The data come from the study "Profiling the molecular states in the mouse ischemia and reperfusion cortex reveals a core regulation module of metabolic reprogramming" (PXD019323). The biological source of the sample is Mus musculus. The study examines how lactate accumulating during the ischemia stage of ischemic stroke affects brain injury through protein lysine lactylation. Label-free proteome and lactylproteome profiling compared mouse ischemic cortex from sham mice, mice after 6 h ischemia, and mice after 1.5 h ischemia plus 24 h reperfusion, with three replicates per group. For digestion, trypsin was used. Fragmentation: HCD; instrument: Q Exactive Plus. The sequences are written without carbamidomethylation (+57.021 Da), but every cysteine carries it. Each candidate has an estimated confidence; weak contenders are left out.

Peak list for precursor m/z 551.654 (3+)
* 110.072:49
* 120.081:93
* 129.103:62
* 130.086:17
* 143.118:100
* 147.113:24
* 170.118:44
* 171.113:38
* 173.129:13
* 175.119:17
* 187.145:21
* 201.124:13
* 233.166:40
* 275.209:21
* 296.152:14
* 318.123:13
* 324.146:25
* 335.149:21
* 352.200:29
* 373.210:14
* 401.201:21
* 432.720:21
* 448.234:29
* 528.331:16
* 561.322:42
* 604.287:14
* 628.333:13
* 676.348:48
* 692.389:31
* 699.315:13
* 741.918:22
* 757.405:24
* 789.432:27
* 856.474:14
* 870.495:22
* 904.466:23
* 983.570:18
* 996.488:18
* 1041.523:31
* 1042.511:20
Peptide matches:
1. AVVGEK[hydroxyisobutyryl]IMHDVIKK, 35%
Precursor neutral mass: 1651.940 Da
Assigned peaks: 110.072 [imm(H)]; 129.103 [y1-H2O]; 130.086 [y1-NH3]; 143.118 [a2]; 147.113 [y1]; 171.113 [b2]; 275.209 [y2]; 401.201 [internal GEK[hydroxyisobutyryl]]; 692.389 [y11++]; 741.918 [y12++]; 870.495 [y7]; 983.570 [y8]